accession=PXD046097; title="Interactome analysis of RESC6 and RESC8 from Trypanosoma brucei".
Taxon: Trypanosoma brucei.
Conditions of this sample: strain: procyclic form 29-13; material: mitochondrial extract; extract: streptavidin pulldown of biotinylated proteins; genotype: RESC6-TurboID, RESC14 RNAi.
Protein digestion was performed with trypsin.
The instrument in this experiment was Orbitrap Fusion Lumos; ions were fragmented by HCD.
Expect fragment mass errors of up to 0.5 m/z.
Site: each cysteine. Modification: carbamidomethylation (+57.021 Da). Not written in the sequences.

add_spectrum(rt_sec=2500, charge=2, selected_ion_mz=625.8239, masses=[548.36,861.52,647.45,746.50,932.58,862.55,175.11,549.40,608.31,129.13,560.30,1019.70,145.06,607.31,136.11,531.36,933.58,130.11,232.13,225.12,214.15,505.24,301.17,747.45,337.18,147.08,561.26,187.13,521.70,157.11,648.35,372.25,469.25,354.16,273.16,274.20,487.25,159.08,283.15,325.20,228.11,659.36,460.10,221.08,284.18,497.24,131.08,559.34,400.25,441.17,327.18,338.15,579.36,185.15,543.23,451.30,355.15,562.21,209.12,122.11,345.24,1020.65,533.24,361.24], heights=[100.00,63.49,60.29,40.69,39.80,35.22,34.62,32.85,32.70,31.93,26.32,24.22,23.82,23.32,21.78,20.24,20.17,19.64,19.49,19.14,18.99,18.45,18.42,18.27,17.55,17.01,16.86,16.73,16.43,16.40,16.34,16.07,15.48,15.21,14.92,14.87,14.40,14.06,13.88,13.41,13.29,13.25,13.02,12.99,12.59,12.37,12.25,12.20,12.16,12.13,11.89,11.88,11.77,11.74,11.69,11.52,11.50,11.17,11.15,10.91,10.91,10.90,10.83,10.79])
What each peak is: 175.11 = y1; 451.30 = y3; 548.36 = y4; 647.45 = y5; 746.50 = y6; 861.52 = y7; 932.58 = y8; 1019.70 = y9; 145.06 = b2; 232.13 = b3; 505.24 = b6; 157.11 = y1-H2O; 531.36 = y4-NH3; 214.15 = b3-H2O; 301.17 = b4-H2O; 372.25 = b5-H2O; 487.25 = b6-H2O; 136.11 = imm Y; 549.40 = y4 13C; 648.35 = y5 13C; 747.45 = y6 13C; 862.55 = y7 13C; 933.58 = y8 13C; 1020.65 = y9 13C
ID: SGSSADVVPLYR
Match confidence: 0.99
Lower-ranked matches: none close
Mods: none
Backbone bonds with an ion: 9 of 11
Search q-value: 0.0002
Source protein: RanBP2-type domain-containing protein (Tb09.211.2790, Q38DM6)
Species: Trypanosoma brucei
Observed mass: 1249.633 Da
Stretches of unproven order: S1-G2, L10-Y11